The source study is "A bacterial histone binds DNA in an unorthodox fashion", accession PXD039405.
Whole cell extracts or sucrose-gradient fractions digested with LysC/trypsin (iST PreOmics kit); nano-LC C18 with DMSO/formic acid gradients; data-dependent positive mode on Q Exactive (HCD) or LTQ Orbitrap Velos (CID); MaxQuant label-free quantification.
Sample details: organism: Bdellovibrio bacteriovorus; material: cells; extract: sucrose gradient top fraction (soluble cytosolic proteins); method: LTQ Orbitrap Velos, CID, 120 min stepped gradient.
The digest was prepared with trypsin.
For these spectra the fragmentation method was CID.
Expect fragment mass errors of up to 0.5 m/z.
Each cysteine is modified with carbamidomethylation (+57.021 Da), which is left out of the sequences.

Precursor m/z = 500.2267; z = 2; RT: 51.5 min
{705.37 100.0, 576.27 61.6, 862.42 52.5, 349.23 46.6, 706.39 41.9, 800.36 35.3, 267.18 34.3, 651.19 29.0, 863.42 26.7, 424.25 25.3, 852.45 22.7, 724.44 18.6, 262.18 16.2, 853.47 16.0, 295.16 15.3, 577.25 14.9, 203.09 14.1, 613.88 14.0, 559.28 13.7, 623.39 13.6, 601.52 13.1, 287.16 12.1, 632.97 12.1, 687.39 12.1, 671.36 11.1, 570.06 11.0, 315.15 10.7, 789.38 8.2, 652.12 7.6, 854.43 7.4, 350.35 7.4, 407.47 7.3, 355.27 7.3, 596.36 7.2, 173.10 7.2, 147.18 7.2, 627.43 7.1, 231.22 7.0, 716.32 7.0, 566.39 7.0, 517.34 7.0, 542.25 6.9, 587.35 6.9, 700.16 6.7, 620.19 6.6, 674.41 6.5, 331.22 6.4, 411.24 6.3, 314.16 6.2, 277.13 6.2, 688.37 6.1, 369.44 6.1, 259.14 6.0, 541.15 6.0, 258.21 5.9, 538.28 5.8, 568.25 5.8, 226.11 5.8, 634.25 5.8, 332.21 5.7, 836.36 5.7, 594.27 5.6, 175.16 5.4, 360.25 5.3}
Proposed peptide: M[+15.9949]FENLSDK
Match confidence: almost certain, 99%
Formula: C42H66N10O16S
Calculated monoisotopic mass: 998.4379 Da
Precursor error: +0.9 ppm
Bond coverage: 7 of 7
Protein match: Signal recognition particle protein (ffh, A0A150WJS2)
Taxon: Bdellovibrio bacteriovorus
Observed mass: 998.439 Da
Marked peaks:
{705.37 100.0 y6, 576.27 61.6 y5, 862.42 52.5 ?, 349.23 46.6 y3, 706.39 41.9 y6 13C, 800.36 35.3 ?, 267.18 34.3 a2, 651.19 29.0 b5, 863.42 26.7 ?, 424.25 25.3 b3, 852.45 22.7 y7, 724.44 18.6 ?, 262.18 16.2 y2, 853.47 16.0 ?, 295.16 15.3 b2, 577.25 14.9 y5 13C, 203.09 14.1 ?, 613.88 14.0 ?, 559.28 13.7 y5-NH3, 623.39 13.6 ?, 601.52 13.1 ?, 287.16 12.1 ?, 632.97 12.1 ?, 687.39 12.1 y6-H2O, 671.36 11.1 ?, 570.06 11.0 ?, 315.15 10.7 ?, 789.38 8.2 ?, 652.12 7.6 b5 13C, 854.43 7.4 ?, 350.35 7.4 y3 13C, 407.47 7.3 ?, 355.27 7.3 ?, 596.36 7.2 ?, 173.10 7.2 ?, 147.18 7.2 y1, 627.43 7.1 ?, 231.22 7.0 ?, 716.32 7.0 ?, 566.39 7.0 ?, 517.34 7.0 ?, 542.25 6.9 ?, 587.35 6.9 ?, 700.16 6.7 ?, 620.19 6.6 ?, 674.41 6.5 ?, 331.22 6.4 y3-H2O, 411.24 6.3 ?, 314.16 6.2 ?, 277.13 6.2 b2-H2O, 688.37 6.1 ?, 369.44 6.1 ?, 259.14 6.0 ?, 541.15 6.0 ?, 258.21 5.9 ?, 538.28 5.8 b4, 568.25 5.8 ?, 226.11 5.8 ?, 634.25 5.8 b5-NH3, 332.21 5.7 ?, 836.36 5.7 b7-NH3, 594.27 5.6 ?, 175.16 5.4 ?, 360.25 5.3 ?}